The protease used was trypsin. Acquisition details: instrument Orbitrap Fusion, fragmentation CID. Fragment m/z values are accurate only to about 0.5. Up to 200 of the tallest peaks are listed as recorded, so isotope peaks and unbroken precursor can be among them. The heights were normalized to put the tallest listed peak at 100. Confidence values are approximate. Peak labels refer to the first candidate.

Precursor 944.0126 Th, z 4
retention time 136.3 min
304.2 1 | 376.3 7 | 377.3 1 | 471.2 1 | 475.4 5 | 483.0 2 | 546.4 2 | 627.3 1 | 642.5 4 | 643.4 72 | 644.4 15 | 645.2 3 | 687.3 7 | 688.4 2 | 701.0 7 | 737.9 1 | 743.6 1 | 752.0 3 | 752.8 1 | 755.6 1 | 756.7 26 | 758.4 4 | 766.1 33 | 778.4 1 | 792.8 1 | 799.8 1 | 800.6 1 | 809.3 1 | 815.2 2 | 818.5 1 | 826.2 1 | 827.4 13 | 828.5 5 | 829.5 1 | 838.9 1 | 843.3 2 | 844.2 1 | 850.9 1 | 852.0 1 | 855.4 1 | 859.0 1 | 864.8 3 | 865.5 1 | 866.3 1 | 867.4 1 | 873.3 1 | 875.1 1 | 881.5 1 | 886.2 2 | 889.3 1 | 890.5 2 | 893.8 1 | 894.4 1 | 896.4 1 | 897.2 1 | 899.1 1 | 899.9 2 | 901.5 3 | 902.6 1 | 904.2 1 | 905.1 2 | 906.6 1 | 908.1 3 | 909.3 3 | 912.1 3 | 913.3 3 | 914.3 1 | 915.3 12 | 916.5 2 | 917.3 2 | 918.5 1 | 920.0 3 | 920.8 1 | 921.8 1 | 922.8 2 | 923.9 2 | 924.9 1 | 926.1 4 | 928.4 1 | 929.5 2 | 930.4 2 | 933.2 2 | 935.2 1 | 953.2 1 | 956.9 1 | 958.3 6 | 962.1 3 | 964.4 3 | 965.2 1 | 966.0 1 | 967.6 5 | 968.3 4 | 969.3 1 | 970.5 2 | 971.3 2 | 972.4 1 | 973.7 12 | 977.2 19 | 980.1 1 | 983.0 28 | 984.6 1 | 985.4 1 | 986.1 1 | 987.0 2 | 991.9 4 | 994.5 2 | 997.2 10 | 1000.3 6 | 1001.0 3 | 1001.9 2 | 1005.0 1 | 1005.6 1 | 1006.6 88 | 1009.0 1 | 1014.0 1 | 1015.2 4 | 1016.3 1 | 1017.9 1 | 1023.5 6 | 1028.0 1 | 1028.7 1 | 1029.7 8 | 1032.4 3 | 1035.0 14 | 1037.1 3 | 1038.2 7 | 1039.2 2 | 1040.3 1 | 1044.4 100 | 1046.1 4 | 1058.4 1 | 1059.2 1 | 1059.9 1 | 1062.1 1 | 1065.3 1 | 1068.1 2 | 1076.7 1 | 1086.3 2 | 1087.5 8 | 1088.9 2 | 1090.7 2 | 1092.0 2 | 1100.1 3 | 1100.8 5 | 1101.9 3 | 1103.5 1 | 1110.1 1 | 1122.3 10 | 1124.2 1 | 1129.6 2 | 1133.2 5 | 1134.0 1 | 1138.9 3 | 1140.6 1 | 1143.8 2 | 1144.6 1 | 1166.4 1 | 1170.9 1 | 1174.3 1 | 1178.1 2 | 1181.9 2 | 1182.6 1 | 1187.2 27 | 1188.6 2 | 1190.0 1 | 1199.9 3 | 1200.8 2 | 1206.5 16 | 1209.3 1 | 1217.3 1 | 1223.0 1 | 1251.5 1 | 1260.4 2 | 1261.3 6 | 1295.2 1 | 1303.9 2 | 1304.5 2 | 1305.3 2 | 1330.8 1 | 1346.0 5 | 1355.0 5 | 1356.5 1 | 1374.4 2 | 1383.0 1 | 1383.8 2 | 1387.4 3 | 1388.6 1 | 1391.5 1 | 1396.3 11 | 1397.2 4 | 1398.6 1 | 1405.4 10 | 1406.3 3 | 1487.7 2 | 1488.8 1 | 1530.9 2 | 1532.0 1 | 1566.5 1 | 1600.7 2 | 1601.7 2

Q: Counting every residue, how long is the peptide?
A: It contains 29 residues.

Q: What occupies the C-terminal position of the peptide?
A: K, that is, lysine.

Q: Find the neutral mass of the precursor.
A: (m/z − 1.00728) × 4 = 3772.021 Da.

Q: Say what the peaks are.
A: 376.3 (y1) | 475.4 (y2) | 546.4 (y3) | 643.4 (y4) | 827.4 (y6) | 701.0 (y11^2+) | 758.4 (y12^2+) | 901.5 (y15^2+) | 1122.3 (y19^2+) | 687.3 (b4) | 766.1 (b10^2+) | 1037.1 (b15^2+) | 1187.2 (b18^2+) | 1405.4 (b22^2+) | 983.0 (b23^3+) | 1006.6 (b24^3+) | 1044.4 (b25^3+) | 1383.8 (y11-NH3) | 1396.3 (b22-H2O^2+) | 377.3 (y1 13C) | 644.4 (y4 13C) | 688.4 (b4 13C) | 828.5 (y6 13C)

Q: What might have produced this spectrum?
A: [TMT6plex]-LQTDQAEASK[TMT6plex]PTWGTQGDFSTTHALPAVK[TMT6plex], probability 99%